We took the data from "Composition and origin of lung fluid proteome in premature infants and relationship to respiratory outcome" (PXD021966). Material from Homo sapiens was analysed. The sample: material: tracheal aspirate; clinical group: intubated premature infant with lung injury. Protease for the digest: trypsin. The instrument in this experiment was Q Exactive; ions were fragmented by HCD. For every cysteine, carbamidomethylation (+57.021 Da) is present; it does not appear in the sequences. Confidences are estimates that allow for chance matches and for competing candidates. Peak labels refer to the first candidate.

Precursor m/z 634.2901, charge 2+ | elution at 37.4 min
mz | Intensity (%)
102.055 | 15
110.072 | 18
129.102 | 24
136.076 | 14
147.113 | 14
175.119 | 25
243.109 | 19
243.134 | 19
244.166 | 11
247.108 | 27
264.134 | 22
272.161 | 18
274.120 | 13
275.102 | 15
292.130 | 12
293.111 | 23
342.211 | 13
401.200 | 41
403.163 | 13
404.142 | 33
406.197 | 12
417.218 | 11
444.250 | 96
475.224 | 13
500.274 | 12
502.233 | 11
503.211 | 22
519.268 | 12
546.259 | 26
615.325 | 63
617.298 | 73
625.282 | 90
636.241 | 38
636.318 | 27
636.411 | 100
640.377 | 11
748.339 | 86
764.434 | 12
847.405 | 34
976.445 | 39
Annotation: immonium E (102.06); immonium Y (136.08); y1+ (175.12); int QN (243.11); a2+ (264.13); b2-H2O+ (274.12); b2-NH3+ (275.10); b2+ (292.13); int YE (293.11); b3-H2O+ (403.16); b3-NH3+ (404.14); y3+ (417.22); b4-H2O+ (502.23); b4-NH3+ (503.21); y4+ (546.26); y5+ (617.30); precursor-H2O++ (625.28); y6+ (748.34); y7+ (847.41); y8+ (976.45)
Likeliest peptide: QYEVMAEQNR
Posterior probability: 99%
Mods: none; Elemental formula: C52H82N16O19S; Calculated monoisotopic mass: 1266.5663 Da; Mass error: -0.5 ppm; Explained intensity: 51%; Source protein: Keratin, type I cytoskeletal 19 (KRT19, P08727); Location: 255-264; Protein's organism: Homo sapiens; Measured neutral mass: 1266.566 Da; Stretches of unproven order: Q1-Y2, Q8-N9